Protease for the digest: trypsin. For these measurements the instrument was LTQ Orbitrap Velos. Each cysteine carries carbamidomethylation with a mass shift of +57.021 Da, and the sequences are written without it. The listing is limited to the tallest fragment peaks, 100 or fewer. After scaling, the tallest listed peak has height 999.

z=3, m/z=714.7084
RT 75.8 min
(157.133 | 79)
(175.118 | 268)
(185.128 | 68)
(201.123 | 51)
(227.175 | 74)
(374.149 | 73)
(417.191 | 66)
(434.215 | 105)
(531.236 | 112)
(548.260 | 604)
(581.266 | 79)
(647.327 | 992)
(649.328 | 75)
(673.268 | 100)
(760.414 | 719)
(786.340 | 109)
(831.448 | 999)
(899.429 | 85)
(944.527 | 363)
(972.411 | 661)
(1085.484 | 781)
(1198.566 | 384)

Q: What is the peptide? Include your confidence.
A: GELSGHFEDLLLAIVNCVR 0.99

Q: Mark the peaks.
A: 831.448 y7, 647.327 y5, 1085.484 b10, 760.414 y6, 972.411 b9, 548.260 y4, 1198.566 b11, 944.527 y8, 175.118 y1, 531.236 y4-17, 434.215 y3, 157.133 int(LA-28), 581.266 b6, 227.175 int(LL), 374.149 int(VNC), 185.128 int(LA), 417.191 y3-17, 201.123 int(LS)